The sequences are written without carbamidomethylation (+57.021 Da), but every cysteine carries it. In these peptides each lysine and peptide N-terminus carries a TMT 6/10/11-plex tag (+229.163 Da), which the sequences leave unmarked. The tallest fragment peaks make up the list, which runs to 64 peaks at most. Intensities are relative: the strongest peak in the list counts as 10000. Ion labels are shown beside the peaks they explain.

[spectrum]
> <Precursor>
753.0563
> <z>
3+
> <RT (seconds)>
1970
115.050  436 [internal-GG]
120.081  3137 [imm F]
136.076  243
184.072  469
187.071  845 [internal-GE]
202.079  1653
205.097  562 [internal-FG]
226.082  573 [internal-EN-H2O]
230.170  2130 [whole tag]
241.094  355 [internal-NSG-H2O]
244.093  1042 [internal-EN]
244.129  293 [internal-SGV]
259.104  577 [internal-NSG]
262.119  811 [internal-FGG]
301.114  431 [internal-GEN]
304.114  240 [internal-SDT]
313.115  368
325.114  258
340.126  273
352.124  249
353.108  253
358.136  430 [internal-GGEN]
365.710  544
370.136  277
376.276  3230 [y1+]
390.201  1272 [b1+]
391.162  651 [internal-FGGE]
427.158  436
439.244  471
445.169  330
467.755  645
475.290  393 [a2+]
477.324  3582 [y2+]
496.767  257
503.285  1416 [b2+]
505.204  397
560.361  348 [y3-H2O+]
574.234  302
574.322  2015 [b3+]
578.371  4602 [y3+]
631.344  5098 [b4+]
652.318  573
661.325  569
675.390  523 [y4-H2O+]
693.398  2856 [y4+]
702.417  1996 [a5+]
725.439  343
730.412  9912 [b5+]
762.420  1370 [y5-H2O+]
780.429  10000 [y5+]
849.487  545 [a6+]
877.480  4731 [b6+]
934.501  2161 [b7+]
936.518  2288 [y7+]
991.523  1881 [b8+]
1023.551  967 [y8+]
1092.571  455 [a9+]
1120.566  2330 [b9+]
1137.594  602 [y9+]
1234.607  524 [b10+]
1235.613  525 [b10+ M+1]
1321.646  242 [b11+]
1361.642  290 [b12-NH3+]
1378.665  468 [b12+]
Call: CIAGVFGGENSGVSDTTK
Estimated confidence: 0.99
Alternative assignments: none
Modified residues: only the fixed ones; Calculated monoisotopic mass: 2256.1462 Da; Matched intensity: 90%; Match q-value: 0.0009; Protein: Phenylalanine--tRNA ligase beta subunit (pheT, A0A411DMG8); Protein positions: 327-344; Precursor neutral mass: 2256.147 Da; Cleavage: one end was not made by the enzyme; Residues whose order the peaks leave open: none

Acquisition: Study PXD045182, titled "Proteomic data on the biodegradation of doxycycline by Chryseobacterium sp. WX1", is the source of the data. Sampled organism(s): Chryseobacterium sp. P567. Cells lysed in 8 M urea/1% SDS with sonication, BCA quantified, reduced, alkylated, digested; peptides TMT-labelled, pooled, fractionated by high-pH C18 UPLC; fractions analysed on Orbitrap Exploris 480. Sample conditions: strain: WX1; material: cells; time: 24 h; medium: doxycycline degradation medium. Protein cleavage by trypsin. Which instrument and fragmentation? Orbitrap Exploris 480 and HCD.